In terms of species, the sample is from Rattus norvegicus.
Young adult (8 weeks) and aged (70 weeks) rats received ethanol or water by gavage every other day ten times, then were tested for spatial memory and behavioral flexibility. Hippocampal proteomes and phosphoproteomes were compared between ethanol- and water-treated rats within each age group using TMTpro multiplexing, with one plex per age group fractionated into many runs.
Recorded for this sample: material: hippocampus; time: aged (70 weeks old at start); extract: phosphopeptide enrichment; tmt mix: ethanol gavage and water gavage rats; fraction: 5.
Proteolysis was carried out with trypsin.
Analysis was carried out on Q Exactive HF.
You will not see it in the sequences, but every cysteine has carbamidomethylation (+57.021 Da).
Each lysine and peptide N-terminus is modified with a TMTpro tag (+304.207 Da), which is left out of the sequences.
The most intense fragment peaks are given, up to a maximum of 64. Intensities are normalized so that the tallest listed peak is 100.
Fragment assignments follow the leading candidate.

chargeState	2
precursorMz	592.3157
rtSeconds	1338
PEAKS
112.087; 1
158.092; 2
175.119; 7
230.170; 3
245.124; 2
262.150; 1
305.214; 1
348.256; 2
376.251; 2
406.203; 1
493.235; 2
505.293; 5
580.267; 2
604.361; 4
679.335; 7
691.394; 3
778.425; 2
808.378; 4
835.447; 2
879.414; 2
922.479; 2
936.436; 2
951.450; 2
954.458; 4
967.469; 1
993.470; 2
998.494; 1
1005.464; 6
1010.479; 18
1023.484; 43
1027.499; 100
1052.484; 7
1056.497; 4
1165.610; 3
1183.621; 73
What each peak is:
- 175.119: y1 +R
- 262.150: y2 +S
- 406.203: y4 +GS
- 493.235: y5 +S
- 580.267: y6 +S
- 679.335: y7 +V
- 808.378: y8 +E
- 376.251: b1 +A
- 505.293: b2 +E
- 604.361: b3 +V
- 691.394: b4 +S
- 778.425: b5 +S
- 835.447: b6 +G
- 922.479: b7 +S
- 158.092: y1-NH3
- 245.124: y2-NH3
- 348.256: a1
- 1183.621: parent
- 112.087: imm. R-NH3
- 305.214: intact tag
Call: AEVSSGSSR
Estimated probability: 99%
Theoretical neutral mass: 1182.6165 Da
Explained intensity: 39%
Bonds covered: 8 of 8
Precursor neutral mass: 1182.617 Da
Order not fixed by the main ion series: none